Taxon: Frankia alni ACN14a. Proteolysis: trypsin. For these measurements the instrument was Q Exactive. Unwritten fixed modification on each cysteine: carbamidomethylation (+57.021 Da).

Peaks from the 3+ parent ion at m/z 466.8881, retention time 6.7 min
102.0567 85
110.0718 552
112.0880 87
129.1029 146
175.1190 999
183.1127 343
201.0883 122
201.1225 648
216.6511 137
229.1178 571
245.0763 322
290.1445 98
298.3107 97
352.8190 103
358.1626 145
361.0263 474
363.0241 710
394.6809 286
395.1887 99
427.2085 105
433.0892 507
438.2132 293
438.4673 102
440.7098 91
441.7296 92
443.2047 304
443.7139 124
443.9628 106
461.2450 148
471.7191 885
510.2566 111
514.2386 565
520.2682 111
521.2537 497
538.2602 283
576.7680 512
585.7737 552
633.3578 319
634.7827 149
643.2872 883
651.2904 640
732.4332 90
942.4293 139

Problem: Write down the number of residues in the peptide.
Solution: Residues: 12.

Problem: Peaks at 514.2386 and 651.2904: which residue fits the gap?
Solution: The gap comes to 137.0518. The residue that fits is histidine (H), residue mass 137.0589.

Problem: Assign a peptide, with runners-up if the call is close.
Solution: {"LDEVGPHHSHDR": "99%"}

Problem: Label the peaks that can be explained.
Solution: 175.1190 = y1, 290.1445 = y2, 427.2085 = y3, 514.2386 = y4, 651.2904 = y5, 394.6809 = y6++, 443.2047 = y7++, 942.4293 = y8, 471.7191 = y8++, 521.2537 = y9++, 585.7737 = y10++, 643.2872 = y11++, 229.1178 = b2, 358.1626 = b3, 576.7680 = y10-H2O++, 634.7827 = y11-NH3++, 201.1225 = a2, 245.0763 = internal-DE, 110.0718 = imm H, 112.0880 = imm R-NH3

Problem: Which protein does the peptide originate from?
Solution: Metal-binding protein (FRAAL5807, Q0RDM8), residues 113 to 124.

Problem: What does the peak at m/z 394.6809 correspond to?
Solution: The ion observed at m/z 394.6809 is y6++. It represents the last 6 residues (HHSHDR), charge 2+.